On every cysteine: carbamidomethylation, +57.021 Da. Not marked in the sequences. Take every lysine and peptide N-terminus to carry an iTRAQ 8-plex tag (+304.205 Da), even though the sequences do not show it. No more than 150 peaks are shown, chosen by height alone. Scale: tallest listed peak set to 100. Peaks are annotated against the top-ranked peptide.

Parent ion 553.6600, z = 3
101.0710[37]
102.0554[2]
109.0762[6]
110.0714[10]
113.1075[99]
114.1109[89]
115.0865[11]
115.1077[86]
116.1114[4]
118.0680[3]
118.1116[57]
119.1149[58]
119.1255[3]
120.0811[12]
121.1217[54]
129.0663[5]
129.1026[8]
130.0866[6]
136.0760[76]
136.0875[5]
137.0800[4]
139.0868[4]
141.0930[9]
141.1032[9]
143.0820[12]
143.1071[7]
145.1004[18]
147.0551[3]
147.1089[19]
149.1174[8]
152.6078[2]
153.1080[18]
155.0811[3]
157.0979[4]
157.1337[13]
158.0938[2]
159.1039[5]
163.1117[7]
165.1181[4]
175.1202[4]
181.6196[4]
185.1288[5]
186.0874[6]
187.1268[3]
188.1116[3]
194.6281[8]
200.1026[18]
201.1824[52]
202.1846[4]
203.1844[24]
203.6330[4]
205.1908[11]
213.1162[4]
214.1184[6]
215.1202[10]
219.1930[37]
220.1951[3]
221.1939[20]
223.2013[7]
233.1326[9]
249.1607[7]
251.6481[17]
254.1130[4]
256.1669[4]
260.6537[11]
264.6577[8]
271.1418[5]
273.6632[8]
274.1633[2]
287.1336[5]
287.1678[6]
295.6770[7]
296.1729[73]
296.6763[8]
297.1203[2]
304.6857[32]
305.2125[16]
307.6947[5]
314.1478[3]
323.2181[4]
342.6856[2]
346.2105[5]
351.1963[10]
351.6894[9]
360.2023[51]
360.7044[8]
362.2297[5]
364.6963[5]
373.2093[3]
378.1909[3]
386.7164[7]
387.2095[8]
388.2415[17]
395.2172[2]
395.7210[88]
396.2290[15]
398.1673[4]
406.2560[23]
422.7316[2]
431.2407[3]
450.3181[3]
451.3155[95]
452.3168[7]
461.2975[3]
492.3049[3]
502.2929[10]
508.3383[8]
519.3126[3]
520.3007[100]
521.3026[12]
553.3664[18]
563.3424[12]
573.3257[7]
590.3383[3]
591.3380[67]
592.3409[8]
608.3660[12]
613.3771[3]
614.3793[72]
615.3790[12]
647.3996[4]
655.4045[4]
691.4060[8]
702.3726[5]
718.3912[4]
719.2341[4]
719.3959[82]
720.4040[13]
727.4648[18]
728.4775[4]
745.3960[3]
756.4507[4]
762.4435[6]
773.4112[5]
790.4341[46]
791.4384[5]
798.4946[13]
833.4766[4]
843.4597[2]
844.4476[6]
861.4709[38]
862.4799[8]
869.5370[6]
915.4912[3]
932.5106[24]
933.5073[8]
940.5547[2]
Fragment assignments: y1 (451.3155); y2 (614.3793); y2^2+ (307.6947); y3 (727.4648); y4 (798.4946); y5 (869.5370); b1 (406.2560); b2 (520.3007); b3 (591.3380); b4 (719.3959); b5 (790.4341); b6 (861.4709); b7 (932.5106); b2-H2O (502.2929); b3-H2O (573.3257); b4-NH3 (702.3726); b5-NH3 (773.4112); b6-H2O (843.4597); b6-NH3 (844.4476); a2 (492.3049); a3 (563.3424); a4 (691.4060); a5 (762.4435); a6 (833.4766); internal-AA-CO (115.0865); internal-AA (143.0820); internal-AL-CO (157.1337); internal-AL (185.1288); internal-NA (186.0874); internal-AQ (200.1026); internal-AAA (214.1184); internal-AAL (256.1669); immonium Q (101.0710); immonium Y (136.0760); cleaved tag (305.2125); tag reporter (113.1075); tag reporter (114.1109); tag reporter (115.1077); tag reporter (116.1114); tag reporter (118.1116); tag reporter (119.1149); tag reporter (121.1217); immonium Y M+1 (137.0800); y1 M+1 (452.3168); b2 M+1 (521.3026); b3 M+1 (592.3409); y2 M+1 (615.3790); b4 M+1 (720.4040); b5 M+1 (791.4384); b6 M+1 (862.4799); b7 M+1 (933.5073)
Ranking:
#1 TNAQAAALYK (0.99)
Modifications: only the fixed ones
Elemental formula: C60[13C]14H123N19[15N]2O21
Monoisotopic mass: 1657.9613 Da
Error: -1.9 ppm
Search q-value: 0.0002
Observed mass: 1657.958 Da
Residues the ladder does not order: none

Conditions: Organism(s): Capra hircus. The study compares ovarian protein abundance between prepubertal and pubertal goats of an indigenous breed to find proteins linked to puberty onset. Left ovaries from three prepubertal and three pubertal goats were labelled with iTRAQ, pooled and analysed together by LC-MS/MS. The protease used was trypsin. The mass spectrometer used for acquisition was Q Exactive HF.